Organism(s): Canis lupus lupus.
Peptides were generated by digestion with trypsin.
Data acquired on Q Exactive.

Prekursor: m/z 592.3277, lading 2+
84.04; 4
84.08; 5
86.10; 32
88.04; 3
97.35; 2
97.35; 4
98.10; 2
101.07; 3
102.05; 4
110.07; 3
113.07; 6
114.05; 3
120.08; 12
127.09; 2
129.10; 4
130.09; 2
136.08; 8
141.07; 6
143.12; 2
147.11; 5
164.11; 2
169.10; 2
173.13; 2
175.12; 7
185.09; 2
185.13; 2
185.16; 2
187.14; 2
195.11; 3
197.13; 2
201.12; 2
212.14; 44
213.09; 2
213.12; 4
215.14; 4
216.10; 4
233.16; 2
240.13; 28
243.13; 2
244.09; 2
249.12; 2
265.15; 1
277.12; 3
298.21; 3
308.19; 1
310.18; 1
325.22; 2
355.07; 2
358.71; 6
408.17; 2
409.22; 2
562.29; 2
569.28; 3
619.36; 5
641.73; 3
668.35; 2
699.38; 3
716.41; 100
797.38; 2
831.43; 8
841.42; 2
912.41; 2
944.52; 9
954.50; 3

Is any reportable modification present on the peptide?
Yes, it is modified: an acetaldehyde adduct on the N-terminus.

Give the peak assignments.
175.12 y1 +R
409.22 y3 +YA
619.36 y5 +PI
310.18 y5(2+)
716.41 y6 +P
358.71 y6(2+)
831.43 y7 +D
944.52 y8 +I
141.07 b1 +[+26.0157]-N
240.13 b2 +V
699.38 y6-NH3
113.07 a1
212.14 a2
325.22 a3
185.09 int(DP-CO)
195.11 int(PP)
213.09 int(DP)
308.19 int(PPI)
86.10 immonium L/I
88.04 immonium D
136.08 immonium Y

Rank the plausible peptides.
[+26.0157]-NVIDPPIYAR
Chance of being right: 90%
Competing matches: none in contention

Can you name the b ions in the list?
b1 and b2.

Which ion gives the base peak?
The ion y6 accounts for m/z 716.41: the last 6 residues (PPIYAR), charge 1+.

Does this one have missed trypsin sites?
None present.